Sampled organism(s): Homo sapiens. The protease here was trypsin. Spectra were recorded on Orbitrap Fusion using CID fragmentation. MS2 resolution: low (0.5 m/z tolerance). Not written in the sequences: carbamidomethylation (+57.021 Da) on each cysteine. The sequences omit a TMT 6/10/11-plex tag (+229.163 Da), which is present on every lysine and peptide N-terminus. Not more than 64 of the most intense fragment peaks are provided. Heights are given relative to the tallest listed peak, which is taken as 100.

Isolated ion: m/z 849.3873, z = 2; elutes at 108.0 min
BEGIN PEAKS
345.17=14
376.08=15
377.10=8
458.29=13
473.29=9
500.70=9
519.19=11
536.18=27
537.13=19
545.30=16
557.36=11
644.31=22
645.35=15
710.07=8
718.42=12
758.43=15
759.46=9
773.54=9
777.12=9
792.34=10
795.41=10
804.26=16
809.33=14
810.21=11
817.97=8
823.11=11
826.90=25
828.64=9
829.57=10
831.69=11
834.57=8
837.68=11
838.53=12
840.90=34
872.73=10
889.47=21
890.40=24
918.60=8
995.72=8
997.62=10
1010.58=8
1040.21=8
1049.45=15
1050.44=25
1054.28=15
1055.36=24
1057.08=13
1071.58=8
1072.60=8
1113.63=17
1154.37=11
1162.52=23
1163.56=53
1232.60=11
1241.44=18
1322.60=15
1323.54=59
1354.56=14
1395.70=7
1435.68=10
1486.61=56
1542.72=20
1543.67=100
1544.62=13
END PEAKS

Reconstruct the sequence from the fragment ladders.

The uncharged mass of the precursor at m/z 849.3873 (2+) is 1696.760 Da.

Reading the y ions from the C-terminus, with water plus a proton (19.018) as the start:
y? 376.08: +357.06 = possibly K(+229.16)
y? 536.18: +160.10 = C(+57.02)
y? 809.33: +273.15 = maybe C(+57.02) + L/I, or S + W; order not shown
y? 1054.28: +244.95 = maybe M + N; order not shown
MH+ - last y ion: 643.49 = maybe G + K(+229.16), after taking off the terminal +229.16; order not shown

Reading the b ions from the N-terminus, with a proton (1.007) as the start:
b1 345.17: +344.16 = D with the terminal +229.16
b2 458.29: +113.12 = L/I
b3 545.30: +87.01 = S
b4 644.31: +99.01 = V
b? 758.43: +114.12 = possibly N, or G + G
b? 889.47: +131.04 = M
b? 1049.45: +159.98 = C(+57.02)
b? 1162.52: +113.07 = L/I
b? 1322.60: +160.08 = C(+57.02)
b? 1542.72: +220.12 = maybe G + Y; order not shown
From the final b ion to the full peptide (MH+, water subtracted): 137.04 = H

Result: DLSV<gap 114.12>MCLC<gap 220.12>H, incomplete where a mass is shown. Leu and Ile weigh the same, so both are written L.

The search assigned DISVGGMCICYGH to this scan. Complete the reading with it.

Gap 114.12 -> GG (114.043)
Gap 220.12 -> YG (220.085)
Total: 1696.757 Da calculated, 1696.760 Da from the precursor.

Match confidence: 99%
Explained peaks: y4 = 536.18 | b9 = 1162.52 | b4 = 644.31 | b7 = 889.47 | b12 = 1542.72 | b3 = 545.30 | y3 = 376.08 | b8 = 1049.45 | b6 = 758.43 | y9 = 1054.28 | b10 = 1322.60 | b1 = 345.17 | y6 = 809.33 | b2 = 458.29 | b6 13C = 759.46